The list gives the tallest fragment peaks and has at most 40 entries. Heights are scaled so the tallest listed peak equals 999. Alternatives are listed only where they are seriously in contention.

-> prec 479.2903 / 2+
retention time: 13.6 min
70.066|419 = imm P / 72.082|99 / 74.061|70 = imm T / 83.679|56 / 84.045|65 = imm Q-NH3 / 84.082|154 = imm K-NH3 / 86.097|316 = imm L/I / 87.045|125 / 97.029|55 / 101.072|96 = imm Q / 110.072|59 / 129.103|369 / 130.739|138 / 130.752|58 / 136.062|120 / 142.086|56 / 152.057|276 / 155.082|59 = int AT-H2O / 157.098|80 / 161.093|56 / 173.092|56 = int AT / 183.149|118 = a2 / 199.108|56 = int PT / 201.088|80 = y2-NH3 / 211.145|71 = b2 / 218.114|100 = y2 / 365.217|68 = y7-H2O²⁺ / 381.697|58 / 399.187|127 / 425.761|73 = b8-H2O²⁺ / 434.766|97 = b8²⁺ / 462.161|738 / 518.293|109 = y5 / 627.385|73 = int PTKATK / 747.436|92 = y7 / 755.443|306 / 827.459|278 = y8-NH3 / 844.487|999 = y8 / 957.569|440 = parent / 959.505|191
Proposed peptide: LPTKATKQA
Confidence: 99%
PTMs: none; Molecular formula: C42H76N12O13; Theoretical neutral mass: 956.5655 Da; Error: +0.6 ppm; Protein match: Trinucleotide repeat-containing gene 18 protein (TNRC18, O15417); Species: Homo sapiens; Observed mass: 956.566 Da; Residues the ladder does not order: T3-K4, A5-K7

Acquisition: Species: Homo sapiens. Conditions of this sample: material: ovarian tumor tissue; clinical group: high-grade serous ovarian carcinoma; extract: MHC class I immunoprecipitated peptides (W6/32). The peptides were not produced by a protease digestion step. These spectra were measured on Q Exactive HF.